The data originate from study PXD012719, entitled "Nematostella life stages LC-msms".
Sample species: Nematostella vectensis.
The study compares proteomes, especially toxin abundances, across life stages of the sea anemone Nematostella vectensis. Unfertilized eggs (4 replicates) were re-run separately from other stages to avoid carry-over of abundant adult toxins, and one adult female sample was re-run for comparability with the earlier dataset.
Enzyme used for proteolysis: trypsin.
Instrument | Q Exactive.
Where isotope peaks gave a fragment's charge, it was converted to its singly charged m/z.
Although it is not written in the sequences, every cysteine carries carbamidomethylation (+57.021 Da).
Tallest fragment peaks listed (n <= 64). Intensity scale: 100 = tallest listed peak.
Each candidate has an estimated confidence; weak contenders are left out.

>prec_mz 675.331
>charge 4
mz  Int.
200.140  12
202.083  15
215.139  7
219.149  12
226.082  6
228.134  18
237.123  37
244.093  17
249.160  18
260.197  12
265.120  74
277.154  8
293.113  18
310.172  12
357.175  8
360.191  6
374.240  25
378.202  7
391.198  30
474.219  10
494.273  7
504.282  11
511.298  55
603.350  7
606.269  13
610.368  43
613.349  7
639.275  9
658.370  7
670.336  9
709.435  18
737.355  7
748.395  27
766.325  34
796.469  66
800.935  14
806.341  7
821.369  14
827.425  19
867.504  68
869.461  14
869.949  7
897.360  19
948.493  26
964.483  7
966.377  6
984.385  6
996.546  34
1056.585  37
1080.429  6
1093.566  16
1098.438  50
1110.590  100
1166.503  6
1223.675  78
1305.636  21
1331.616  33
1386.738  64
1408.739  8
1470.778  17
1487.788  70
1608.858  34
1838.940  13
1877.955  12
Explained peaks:
200.140	internal NL-CO
202.083	internal SN
215.139	internal LT
226.082	internal NE-H2O
228.134	internal NL
244.093	internal NE
249.160	internal YL-CO
260.197	y(2)+
265.120	a(2)+
277.154	internal YL
293.113	b(2)+
357.175	internal LNE
360.191	internal LTY-H2O
374.240	y(3)+
378.202	internal LTY
391.198	internal YLN
474.219	internal KTED
494.273	y(4)-NH3+
511.298	y(4)+
606.269	b(10)++
610.368	y(5)+
709.435	y(6)+
766.325	b(6)+
796.469	y(7)+
800.935	y(14)++
867.504	y(8)+
897.360	b(7)+
996.546	y(9)+
1080.429	b(9)-H2O+
1093.566	y(10)-NH3+
1098.438	b(9)+
1110.590	y(10)+
1223.675	y(11)+
1386.738	y(12)+
1487.788	y(13)+
Proposed peptides:
1) YEKTEDMSNLTYLNEASVVHNLK	very strong, 99%
Modifications: none
Chemical formula: C117H184N30O41S
Calculated monoisotopic mass: 2697.2956 Da
Explained intensity: 71%
Bond coverage: 16 of 22
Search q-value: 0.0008